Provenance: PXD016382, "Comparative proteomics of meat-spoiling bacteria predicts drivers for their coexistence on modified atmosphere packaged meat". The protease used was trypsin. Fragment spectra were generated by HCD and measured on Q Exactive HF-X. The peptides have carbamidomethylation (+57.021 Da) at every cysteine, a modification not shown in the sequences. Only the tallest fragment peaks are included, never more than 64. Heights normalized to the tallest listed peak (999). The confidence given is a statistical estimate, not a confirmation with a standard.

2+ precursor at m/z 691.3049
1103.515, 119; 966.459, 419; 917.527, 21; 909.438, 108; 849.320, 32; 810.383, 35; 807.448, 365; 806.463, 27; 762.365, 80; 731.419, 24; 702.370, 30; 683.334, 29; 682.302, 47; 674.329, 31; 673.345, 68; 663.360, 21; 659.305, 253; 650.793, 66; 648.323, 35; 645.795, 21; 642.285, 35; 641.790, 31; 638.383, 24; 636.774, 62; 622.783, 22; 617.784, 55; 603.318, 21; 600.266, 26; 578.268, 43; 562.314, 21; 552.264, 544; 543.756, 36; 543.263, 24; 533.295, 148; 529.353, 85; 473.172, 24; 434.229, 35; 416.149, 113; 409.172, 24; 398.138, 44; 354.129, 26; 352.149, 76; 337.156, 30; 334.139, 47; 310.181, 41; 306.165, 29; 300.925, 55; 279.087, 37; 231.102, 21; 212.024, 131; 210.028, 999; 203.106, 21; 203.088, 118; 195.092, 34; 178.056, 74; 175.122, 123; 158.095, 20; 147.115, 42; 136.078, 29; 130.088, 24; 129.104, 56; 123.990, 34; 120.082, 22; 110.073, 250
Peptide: M(ox)MHGFNDVQMR (probable)
Mods: oxidation on M1
Mass error: +15.6 ppm
Share of listed intensity explained: 48%
Bonds covered: 10 of 10
Protein: Component of an iron-sulfur oxidase (lutB, A0A1D2KNF7)
Fragment matches:
1103.515, 119 (y9); 966.459, 419 (y8); 917.527, 21 (?); 909.438, 108 (y7); 849.320, 32 (b7); 810.383, 35 (?); 807.448, 365 (?); 806.463, 27 (?); 762.365, 80 (y6); 731.419, 24 (?); 702.370, 30 (?); 683.334, 29 (?); 682.302, 47 (parent-H2O²⁺); 674.329, 31 (?); 673.345, 68 (?); 663.360, 21 (?); 659.305, 253 (parent-CH4SO²⁺); 650.793, 66 (?); 648.323, 35 (y5); 645.795, 21 (?); 642.285, 35 (?); 641.790, 31 (?); 638.383, 24 (?); 636.774, 62 (?); 622.783, 22 (?); 617.784, 55 (y10²⁺); 603.318, 21 (?); 600.266, 26 (?); 578.268, 43 (?); 562.314, 21 (?); 552.264, 544 (y9²⁺); 543.756, 36 (y9-NH3²⁺); 543.263, 24 (y9-H2O²⁺); 533.295, 148 (y4); 529.353, 85 (?); 473.172, 24 (b4); 434.229, 35 (y3); 416.149, 113 (b3); 409.172, 24 (b4-CH4SO); 398.138, 44 (b3-H2O); 354.129, 26 (?); 352.149, 76 (b3-CH4SO); 337.156, 30 (?); 334.139, 47 (?); 310.181, 41 (?); 306.165, 29 (y2); 300.925, 55 (?); 279.087, 37 (b2); 231.102, 21 (?); 212.024, 131 (?); 210.028, 999 (?); 203.106, 21 (?); 203.088, 118 (?); 195.092, 34 (?); 178.056, 74 (?); 175.122, 123 (y1); 158.095, 20 (y1-NH3); 147.115, 42 (?); 136.078, 29 (?); 130.088, 24 (?); 129.104, 56 (?); 123.990, 34 (?); 120.082, 22 (imm. F); 110.073, 250 (imm. H)